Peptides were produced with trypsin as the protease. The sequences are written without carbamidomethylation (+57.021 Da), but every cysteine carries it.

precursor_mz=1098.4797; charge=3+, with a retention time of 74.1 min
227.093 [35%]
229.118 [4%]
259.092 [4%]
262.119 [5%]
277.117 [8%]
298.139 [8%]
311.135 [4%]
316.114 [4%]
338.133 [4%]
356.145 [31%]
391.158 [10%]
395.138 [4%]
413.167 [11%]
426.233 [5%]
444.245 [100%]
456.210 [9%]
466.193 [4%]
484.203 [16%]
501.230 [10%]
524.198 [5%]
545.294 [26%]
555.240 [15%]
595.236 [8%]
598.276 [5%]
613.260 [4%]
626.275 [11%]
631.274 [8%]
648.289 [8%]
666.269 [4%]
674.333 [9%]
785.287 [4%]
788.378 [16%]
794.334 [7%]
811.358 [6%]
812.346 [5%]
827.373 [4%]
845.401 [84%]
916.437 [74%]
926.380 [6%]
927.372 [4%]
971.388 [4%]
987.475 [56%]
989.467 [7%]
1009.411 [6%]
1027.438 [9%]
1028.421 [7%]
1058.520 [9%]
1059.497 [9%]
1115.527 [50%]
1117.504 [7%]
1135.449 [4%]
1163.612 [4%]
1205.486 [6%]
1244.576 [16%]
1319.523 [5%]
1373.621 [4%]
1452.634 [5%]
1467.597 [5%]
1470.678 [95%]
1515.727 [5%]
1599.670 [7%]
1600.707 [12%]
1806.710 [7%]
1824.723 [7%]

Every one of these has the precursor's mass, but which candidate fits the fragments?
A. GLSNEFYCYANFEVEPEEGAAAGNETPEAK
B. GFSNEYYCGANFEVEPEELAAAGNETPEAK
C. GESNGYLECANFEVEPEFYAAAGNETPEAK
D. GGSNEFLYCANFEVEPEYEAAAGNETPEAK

A

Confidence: 0.99
Labelled peaks:
229.118 → internal-EV
259.092 → internal-EE
262.119 → internal-NF
277.117 → internal-EF
298.139 → internal-PEA
316.114 → internal-EEG
338.133 → internal-EPE-H2O
356.145 → internal-EPE
391.158 → internal-NEF
395.138 → internal-CYA
413.167 → internal-PEEG
426.233 → y4-H2O
444.245 → y4
484.203 → b5-NH3
501.230 → b5
545.294 → y5
555.240 → internal-PEEGAA
631.274 → b6-NH3
648.289 → b6
674.333 → y6
788.378 → y7
794.334 → b7-NH3
811.358 → b7
827.373 → y8-H2O
845.401 → y8
916.437 → y9
971.388 → b8
987.475 → y10
1058.520 → y11
1115.527 → y12
1205.486 → b10
1244.576 → y13
1319.523 → b11
1373.621 → y14
1452.634 → y15-H2O
1470.678 → y15
1806.710 → b15-NH3